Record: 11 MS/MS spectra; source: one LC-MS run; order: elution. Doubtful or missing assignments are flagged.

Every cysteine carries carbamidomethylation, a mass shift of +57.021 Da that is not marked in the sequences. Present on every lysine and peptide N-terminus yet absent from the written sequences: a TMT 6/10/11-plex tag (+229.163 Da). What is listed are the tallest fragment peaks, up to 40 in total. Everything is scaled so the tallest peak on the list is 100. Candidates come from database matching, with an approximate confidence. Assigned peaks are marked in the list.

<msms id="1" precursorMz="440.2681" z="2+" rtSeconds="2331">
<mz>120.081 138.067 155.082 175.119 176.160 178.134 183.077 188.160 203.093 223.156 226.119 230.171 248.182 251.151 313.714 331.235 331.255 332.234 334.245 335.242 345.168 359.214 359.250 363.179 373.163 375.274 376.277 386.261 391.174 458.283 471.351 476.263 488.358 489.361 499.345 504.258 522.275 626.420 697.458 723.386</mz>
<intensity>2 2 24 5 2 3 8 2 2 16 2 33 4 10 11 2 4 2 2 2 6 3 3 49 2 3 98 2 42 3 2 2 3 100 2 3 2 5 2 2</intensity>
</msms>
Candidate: no reliable match

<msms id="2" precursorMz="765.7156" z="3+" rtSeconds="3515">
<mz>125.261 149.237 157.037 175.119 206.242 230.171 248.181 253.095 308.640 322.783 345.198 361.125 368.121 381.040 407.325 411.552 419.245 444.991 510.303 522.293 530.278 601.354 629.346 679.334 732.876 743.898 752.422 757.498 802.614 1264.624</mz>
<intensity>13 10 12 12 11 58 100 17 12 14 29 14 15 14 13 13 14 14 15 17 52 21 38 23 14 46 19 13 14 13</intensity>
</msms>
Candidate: unidentified

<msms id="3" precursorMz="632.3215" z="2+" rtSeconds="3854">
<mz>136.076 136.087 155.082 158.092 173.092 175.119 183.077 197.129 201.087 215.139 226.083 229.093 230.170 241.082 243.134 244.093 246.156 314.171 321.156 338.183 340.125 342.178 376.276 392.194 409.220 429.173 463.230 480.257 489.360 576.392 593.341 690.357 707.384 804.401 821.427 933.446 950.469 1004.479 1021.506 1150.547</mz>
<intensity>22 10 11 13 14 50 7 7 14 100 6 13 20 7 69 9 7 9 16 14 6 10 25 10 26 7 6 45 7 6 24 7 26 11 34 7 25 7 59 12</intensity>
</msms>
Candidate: unidentified

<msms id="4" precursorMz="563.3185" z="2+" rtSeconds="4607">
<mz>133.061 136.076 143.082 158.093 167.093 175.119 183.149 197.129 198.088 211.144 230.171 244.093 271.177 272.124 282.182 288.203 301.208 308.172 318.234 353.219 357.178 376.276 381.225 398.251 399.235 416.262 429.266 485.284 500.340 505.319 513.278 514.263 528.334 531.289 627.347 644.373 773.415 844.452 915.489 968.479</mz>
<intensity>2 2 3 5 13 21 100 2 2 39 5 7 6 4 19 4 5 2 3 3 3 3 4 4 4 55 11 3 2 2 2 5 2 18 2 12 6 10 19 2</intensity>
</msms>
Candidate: none found

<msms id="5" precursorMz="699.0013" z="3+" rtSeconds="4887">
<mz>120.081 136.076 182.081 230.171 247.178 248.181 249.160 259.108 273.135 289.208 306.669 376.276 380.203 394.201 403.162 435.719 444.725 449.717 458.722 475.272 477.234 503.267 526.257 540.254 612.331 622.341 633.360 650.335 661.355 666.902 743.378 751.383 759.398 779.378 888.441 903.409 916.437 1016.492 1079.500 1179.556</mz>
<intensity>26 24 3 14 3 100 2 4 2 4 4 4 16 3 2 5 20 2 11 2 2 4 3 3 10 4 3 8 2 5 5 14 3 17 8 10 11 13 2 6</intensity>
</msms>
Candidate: no peptide assigned

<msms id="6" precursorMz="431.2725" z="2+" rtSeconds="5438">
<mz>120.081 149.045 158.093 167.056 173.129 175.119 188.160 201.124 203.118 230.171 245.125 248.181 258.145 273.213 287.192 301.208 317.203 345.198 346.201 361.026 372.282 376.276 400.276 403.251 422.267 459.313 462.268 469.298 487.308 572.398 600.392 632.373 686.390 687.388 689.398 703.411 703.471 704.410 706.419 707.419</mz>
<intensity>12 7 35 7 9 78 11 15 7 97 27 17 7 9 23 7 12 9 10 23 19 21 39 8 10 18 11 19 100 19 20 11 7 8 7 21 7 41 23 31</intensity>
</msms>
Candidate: unassigned

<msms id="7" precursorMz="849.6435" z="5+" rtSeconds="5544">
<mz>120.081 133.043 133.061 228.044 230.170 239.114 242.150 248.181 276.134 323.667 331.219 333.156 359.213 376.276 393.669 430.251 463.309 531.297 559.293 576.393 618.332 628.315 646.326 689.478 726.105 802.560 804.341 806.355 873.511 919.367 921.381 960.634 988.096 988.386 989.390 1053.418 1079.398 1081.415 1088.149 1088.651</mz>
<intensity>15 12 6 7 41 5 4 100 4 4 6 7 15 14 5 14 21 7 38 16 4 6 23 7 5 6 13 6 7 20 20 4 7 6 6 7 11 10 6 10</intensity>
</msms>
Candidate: no confident match

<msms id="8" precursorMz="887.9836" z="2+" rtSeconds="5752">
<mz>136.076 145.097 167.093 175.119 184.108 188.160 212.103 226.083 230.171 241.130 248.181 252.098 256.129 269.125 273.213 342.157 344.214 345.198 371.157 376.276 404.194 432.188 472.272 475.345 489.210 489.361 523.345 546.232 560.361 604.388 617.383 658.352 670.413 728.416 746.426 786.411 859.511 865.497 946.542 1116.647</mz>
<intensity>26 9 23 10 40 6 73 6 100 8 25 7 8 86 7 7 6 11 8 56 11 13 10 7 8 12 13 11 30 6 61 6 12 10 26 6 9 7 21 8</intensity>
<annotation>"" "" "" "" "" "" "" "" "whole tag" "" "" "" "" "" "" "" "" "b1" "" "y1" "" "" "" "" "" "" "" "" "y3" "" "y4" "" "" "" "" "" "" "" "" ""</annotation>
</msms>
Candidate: DWVWIDNGPSK
P(correct): 40%
Alternatives: n/a

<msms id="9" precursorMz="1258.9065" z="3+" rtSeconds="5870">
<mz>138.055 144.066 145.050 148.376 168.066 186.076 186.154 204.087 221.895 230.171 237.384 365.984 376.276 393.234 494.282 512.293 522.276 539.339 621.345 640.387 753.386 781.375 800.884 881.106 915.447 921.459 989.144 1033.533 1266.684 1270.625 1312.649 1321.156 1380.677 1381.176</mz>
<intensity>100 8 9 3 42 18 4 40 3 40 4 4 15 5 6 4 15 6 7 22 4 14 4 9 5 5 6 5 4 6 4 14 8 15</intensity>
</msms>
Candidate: unassigned

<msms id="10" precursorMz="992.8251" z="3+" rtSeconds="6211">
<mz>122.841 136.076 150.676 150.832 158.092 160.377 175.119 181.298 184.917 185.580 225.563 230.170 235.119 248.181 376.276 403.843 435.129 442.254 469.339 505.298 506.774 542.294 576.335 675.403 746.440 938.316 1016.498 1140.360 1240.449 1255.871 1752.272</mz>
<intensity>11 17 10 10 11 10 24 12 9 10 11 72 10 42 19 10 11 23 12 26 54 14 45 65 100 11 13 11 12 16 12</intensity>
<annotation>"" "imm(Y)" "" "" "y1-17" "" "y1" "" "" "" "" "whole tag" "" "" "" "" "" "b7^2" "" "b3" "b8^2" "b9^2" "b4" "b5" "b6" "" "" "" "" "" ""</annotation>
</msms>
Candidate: GAFAVAHEAATCNGEIYVSGGSLFYR
P(correct): 90%
Alternatives: n/a

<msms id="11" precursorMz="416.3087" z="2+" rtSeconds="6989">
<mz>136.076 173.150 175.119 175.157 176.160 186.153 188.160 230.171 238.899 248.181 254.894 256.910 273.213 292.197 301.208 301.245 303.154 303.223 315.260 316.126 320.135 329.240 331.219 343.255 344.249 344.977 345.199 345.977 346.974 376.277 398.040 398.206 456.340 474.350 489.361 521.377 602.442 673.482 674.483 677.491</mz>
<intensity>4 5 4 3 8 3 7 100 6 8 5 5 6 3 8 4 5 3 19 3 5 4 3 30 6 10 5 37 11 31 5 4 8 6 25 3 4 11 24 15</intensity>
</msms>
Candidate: none found

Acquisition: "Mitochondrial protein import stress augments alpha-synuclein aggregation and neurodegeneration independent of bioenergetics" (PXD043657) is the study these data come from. Derived from Mus musculus. Experimental condition: material: spinal cord, Triton X-100 insoluble fraction; extract: 0.5% Triton X-100 insoluble fraction. The protease used was trypsin. MS instrument: Orbitrap Fusion Lumos.